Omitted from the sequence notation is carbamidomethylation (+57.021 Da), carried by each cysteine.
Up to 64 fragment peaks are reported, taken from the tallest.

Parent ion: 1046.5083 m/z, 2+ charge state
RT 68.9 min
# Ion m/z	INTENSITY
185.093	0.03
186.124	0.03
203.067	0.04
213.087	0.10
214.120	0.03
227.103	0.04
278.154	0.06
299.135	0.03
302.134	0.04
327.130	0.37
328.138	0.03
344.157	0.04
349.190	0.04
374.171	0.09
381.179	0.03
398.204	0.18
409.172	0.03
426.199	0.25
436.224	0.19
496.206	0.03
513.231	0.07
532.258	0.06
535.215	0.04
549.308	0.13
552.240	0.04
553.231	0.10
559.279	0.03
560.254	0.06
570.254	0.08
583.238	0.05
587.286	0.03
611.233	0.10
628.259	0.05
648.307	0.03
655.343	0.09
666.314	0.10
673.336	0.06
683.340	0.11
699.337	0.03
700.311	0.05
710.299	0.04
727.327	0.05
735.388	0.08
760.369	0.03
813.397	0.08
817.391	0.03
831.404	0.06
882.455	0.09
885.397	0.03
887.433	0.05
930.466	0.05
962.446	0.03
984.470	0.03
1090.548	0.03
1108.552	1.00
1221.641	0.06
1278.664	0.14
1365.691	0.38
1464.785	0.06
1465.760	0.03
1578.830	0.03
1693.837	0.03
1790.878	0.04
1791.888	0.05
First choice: SDVPDNVSGIPEFWLSAMK - 0.99
Calculated mass: 2090.9983 Da
Precursor error: +1.8 ppm
Share of listed intensity explained: 74%
Cleavages seen: 14 of 18
Precursor neutral mass: 2091.002 Da
Marked peaks: 185.093 is int PD-28, 186.124 is int NV-28, 203.067 is b2, 213.087 is int PD, 214.120 is int NV, 227.103 is int PE, 278.154 is y2, 302.134 is b3, 327.130 is int PDN, 349.190 is y3, 374.171 is int PEF, 381.179 is b4-18, 426.199 is int VPDN, 436.224 is y4, 496.206 is b5-18, 513.231 is int PDNVS, 549.308 is y5, 560.254 is int PEFW, 570.254 is int PDNVSG, 611.233 is b6-17, 628.259 is b6, 673.336 is int PEFWL, 699.337 is a7, 710.299 is b7-17, 727.327 is b7, 735.388 is y6, 760.369 is int PEFWLS, 882.455 is y7, 887.433 is y16-17^2+, 984.470 is b10, 1090.548 is y9-18, 1108.552 is y9, 1221.641 is y10, 1278.664 is y11, 1365.691 is y12, 1693.837 is y15, 1790.878 is y16, 1791.888 is y16 iso1

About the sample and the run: Species: Fusarium graminearum. Digestion was done with trypsin. The measurements were made on Q Exactive.